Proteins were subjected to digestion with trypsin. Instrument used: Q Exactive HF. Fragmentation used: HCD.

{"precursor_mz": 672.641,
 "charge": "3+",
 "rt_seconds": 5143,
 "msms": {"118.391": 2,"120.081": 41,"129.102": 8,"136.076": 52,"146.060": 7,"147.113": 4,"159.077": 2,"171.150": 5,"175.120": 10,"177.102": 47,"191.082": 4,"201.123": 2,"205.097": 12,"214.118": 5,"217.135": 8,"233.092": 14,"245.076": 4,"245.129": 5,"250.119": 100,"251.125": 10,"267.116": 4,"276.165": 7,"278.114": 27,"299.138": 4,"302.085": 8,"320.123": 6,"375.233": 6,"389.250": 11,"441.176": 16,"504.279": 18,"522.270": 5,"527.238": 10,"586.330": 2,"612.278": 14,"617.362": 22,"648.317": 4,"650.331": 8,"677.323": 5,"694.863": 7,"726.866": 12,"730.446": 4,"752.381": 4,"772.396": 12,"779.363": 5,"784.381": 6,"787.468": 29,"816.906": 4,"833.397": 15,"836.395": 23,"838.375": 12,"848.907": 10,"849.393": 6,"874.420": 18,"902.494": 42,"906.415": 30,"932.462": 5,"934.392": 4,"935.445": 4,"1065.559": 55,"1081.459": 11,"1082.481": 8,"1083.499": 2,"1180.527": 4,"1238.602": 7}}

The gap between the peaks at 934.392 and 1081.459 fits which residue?
The separation is 147.067, consistent with phenylalanine (F) at residue mass 147.068.

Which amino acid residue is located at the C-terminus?
Arginine, i.e. R.

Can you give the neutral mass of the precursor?
2014.901 Da, which is the difference m/z − 1.00728 multiplied by 3.

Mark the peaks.
175.120 = y1 +R | 375.233 = y3 +SL | 522.270 = y4 +M[Oxidation] | 650.331 = y5 +Q | 779.363 = y6 +E | 836.395 = y7 +G | 677.323 = y11^2 | 726.866 = y12^2 +V | 784.381 = y13^2 +D | 848.907 = y14^2 +E | 906.415 = y15^2 +D | 205.097 = b2 +GF | 320.123 = b3 +D | 934.392 = b8 | 1081.459 = b9 +F | 1180.527 = b10 +V | 586.330 = y5-CH4SO | 772.396 = y7-CH4SO | 694.863 = y12-CH4SO^2 | 752.381 = y13-CH4SO^2 | 816.906 = y14-CH4SO^2 | 874.420 = y15-CH4SO^2 | 177.102 = a2 | 120.081 = F immonium

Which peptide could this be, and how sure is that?
GFDEDVRDFVGEQM[Oxidation]SLR
Confidence: high, 99%

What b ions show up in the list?
b2, b3, b8, b9 and b10.

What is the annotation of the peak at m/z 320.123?
At m/z 320.123 the ion is b3, which denotes the first 3 residues (GFD), charge 1+.